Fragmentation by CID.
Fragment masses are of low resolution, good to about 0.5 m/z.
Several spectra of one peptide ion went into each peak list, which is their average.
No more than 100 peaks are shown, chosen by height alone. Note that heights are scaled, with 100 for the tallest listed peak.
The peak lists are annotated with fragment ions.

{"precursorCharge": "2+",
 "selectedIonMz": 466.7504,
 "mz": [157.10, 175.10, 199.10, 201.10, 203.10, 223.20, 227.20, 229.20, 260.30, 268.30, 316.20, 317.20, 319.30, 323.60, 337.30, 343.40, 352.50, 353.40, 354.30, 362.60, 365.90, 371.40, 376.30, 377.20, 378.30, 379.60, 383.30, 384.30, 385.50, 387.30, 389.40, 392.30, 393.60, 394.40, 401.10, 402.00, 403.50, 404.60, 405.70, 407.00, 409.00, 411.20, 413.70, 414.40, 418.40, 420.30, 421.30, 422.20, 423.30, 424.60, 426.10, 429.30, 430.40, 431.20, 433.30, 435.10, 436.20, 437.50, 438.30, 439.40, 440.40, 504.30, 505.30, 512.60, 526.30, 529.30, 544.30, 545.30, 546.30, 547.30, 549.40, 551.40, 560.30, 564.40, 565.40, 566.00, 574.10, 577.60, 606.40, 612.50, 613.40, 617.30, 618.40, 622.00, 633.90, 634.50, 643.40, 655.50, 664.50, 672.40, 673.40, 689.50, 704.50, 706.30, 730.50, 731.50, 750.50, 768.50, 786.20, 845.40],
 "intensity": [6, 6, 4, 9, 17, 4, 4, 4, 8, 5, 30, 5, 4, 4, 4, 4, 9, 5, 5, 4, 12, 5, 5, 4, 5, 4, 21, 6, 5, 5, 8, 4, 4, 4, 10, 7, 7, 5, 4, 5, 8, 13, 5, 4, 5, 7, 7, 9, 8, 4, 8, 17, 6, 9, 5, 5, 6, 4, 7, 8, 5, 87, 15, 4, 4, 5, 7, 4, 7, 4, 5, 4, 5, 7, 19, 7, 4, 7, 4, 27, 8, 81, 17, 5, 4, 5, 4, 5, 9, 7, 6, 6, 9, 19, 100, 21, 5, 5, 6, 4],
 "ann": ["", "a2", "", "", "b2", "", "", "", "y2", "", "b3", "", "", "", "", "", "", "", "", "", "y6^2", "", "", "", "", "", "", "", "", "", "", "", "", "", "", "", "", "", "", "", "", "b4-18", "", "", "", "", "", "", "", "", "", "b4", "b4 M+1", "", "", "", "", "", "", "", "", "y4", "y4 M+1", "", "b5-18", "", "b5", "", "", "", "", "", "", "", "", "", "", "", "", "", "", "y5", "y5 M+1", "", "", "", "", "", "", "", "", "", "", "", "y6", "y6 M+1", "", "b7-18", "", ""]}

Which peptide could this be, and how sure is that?
- SDLLDELK: almost certain, 99%

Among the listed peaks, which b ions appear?
b2, b3, b4 and b5.